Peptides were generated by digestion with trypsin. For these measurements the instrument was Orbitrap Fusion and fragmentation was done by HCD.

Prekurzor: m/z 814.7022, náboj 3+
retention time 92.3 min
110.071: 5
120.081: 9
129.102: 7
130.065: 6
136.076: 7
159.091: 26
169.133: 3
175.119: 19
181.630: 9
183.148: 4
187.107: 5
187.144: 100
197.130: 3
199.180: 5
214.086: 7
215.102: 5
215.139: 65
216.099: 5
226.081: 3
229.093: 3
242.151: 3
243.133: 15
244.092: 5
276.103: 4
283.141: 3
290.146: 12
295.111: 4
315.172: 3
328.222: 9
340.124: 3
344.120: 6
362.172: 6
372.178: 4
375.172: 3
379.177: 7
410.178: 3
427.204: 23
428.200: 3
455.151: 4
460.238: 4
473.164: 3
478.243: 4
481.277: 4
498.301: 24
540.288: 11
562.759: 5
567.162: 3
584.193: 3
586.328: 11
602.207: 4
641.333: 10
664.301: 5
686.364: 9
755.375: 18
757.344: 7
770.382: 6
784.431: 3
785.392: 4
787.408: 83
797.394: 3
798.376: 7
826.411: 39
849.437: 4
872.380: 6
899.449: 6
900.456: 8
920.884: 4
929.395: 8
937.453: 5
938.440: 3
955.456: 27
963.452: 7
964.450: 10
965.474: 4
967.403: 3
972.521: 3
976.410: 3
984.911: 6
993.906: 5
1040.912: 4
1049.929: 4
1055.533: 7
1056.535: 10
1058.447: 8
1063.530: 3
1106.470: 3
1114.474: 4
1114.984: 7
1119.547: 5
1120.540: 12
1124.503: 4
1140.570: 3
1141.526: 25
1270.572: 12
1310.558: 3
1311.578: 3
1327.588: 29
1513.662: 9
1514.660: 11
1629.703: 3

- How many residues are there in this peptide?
  It contains 20 residues.

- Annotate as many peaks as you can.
  187.144 [a2] | 215.139 [b2] | 826.411 [y7] | 1327.588 [y11] | 955.456 [y8] | 159.091 [immonium W] | 1141.526 [y9] | 427.204 [y3] | 175.119 [y1] | 755.375 [y6] | 243.133 [LE internal] | 290.146 [y2] | 1270.572 [y10] | 540.288 [y4] | 1514.660 [y12 isotope] | 641.333 [y5] | 1513.662 [y12] | 328.222 [b3] | 1114.984 [y18 2+ isotope] | 757.344 [y12 2+] | 984.911 [y16-NH3 2+] | 344.120 [NND internal] | 937.453 [y8-H2O] | 664.301 [y11 2+] | 110.071 [immonium H] | 244.092 [EN internal] | 216.099 [NT internal] | 562.759 [y9-NH3 2+] | 1114.474 [y18 2+] | 1124.503 [y9-NH3] | 229.093 [NN internal] | 410.178 [y3-NH3] | 197.130 [b2-H2O] | 938.440 [y8-NH3] | 473.164 [ENND internal] | 1310.558 [y11-NH3] | 226.081 [EN-H2O internal]

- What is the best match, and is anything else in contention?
  1. TLLEENNDWGEWEANTLHDR (prob. 99%)

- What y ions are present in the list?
  y1, y2, y3, y4, y5, y6, y7, y8, y9, y10, y11, y12 and y18.

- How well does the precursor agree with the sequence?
  The expected m/z is 814.7034, making the error -1.5 ppm.